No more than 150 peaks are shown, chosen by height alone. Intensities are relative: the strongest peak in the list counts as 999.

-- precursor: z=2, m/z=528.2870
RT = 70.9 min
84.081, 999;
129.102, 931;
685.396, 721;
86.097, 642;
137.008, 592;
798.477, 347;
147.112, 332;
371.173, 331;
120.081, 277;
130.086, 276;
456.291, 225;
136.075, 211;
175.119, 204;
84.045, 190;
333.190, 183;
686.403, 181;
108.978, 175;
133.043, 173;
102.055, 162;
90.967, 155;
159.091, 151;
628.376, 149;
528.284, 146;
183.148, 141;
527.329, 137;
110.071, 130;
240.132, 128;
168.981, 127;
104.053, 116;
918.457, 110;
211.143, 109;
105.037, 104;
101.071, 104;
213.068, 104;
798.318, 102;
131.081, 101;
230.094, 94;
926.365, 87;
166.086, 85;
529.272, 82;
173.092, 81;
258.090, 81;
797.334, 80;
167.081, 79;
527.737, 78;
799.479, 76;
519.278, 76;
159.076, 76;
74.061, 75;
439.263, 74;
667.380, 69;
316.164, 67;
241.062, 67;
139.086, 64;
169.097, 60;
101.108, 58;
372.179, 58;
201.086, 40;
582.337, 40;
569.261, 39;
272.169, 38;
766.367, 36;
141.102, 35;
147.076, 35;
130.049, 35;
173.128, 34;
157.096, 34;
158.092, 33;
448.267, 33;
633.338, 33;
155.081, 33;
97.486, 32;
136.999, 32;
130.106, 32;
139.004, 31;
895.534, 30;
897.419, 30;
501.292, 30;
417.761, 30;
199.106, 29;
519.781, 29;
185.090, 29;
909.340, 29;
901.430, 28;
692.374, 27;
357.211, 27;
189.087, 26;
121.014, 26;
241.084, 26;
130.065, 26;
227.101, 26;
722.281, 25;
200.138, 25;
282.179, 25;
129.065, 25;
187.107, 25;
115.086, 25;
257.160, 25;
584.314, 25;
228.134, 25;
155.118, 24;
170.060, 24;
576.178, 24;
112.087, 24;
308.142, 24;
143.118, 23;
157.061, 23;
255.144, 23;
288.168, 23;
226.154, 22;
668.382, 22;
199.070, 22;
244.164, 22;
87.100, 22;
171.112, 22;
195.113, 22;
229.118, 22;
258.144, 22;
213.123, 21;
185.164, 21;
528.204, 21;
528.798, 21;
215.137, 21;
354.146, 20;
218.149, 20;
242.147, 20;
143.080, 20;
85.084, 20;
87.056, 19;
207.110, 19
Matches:
1. C[+57.0215]PLGTAPALR	99%
Modified residues: carbamidomethylation on C1; Precursor mass error: +0.1 ppm; Explained intensity: 32%; Backbone bonds with an ion: 6 of 9; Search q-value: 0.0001; Stretches of unproven order: T5-A6, P7-L9
Fragment ions:
Imm-T	74.061
Imm-L/I	86.097
Imm-L/I 13C	87.100
Imm-R-17	112.087
a1	133.043
y1-17	158.092
y1	175.119
a2	230.094
internal APA	240.132
b2	258.090
internal PAL	282.179
b3	371.173
b3 13C	372.179
y4-17	439.263
y9^2	448.267
y4	456.291
p-18^2	519.278
p-18^2 13C	519.781
p^2	528.284
y6	628.376
y7-18	667.380
y7-18 13C	668.382
y7	685.396
y7 13C	686.403
y8	798.477
y8 13C	799.479
y9	895.534

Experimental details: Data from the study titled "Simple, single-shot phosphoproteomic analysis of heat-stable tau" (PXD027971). Species listed for the study: Macaca mulatta and Rattus norvegicus. The study develops an antibody-free, single-shot LC-MS/MS method to profile phosphorylation across the whole heat-stable tau protein, first in young versus aged rat frontal cortex and then in rhesus macaque prefrontal cortex. Macaques of different ages, young (<18 years) and aged (>18 years), including an aged animal with known low tau phosphorylation, were analysed. Each sample was run as total lysate and after TiO2 phosphopeptide enrichment, using either DTT or TCEP reduction. The sample: material: dorsolateral prefrontal cortex; time: 15.5 years of age; age group: young; extract: heat-stable fraction, total lysate (unenriched). Proteolytic enzyme: trypsin. Mass spectrometer: Q Exactive.